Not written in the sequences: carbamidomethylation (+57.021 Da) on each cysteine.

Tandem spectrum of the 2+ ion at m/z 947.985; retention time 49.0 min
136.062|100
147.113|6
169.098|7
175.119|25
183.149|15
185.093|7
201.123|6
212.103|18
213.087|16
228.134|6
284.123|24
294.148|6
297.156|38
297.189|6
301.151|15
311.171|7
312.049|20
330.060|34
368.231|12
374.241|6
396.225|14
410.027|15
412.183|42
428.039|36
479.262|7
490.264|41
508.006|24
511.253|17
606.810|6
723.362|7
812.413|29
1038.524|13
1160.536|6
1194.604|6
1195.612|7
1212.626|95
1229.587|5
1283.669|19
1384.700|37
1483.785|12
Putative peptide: DPAQVTAPPQTLADSLDR (90%)
Mods: none
Elemental formula: C80H131N23O30
Matched intensity: 52%
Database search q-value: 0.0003
Measured neutral mass: 1893.955 Da
Residues the ladder does not order: D1-P2, P8-D14, S15-D17
What each peak is: 169.098 (PA internal) | 175.119 (y1) | 185.093 (a2) | 201.123 (VT internal) | 213.087 (b2) | 228.134 (QV internal) | 284.123 (b3) | 297.156 (PAQ internal) | 396.225 (PAQV internal) | 412.183 (b4) | 490.264 (y4) | 511.253 (b5) | 606.810 (y11++) | 1194.604 (y11-H2O) | 1195.612 (y11-NH3) | 1212.626 (y11) | 1283.669 (y12) | 1384.700 (y13) | 1483.785 (y14)

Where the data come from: The analysed material came from Klebsiella pneumoniae. Conditions of this sample: extract: phosphopeptide enrichment. The digestion used trypsin. What were the spectra measured on? TripleTOF 5600.